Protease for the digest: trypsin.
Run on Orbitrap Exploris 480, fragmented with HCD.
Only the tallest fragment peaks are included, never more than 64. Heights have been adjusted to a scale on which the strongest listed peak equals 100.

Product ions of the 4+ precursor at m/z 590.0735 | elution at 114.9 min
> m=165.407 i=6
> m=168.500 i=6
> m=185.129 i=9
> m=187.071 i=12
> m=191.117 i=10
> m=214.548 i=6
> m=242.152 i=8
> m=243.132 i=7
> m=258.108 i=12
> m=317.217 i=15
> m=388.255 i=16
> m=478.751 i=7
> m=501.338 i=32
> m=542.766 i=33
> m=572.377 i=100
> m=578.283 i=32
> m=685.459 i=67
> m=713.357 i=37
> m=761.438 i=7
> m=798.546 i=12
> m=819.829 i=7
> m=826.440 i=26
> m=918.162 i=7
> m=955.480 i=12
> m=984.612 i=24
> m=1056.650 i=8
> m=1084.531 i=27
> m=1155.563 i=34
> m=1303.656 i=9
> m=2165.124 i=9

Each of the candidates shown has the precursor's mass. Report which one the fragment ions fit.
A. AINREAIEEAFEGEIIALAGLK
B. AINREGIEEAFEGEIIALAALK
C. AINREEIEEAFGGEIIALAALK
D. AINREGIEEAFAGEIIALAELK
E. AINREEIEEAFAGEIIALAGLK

Choice E, AINREEIEEAFAGEIIALAGLK.

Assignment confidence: 0.99
Peak annotations:
y3 317.217
y4 388.255
y5 501.338
y6 572.377
y7 685.459
y8 798.546
y10 984.612
b2 185.129
b6 713.357
b7 826.440
b8 955.480
b9 1084.531
b9^2 542.766
b10 1155.563
b10^2 578.283
internal GE 187.071
internal LAG 242.152
internal EI 243.132
internal AGE 258.108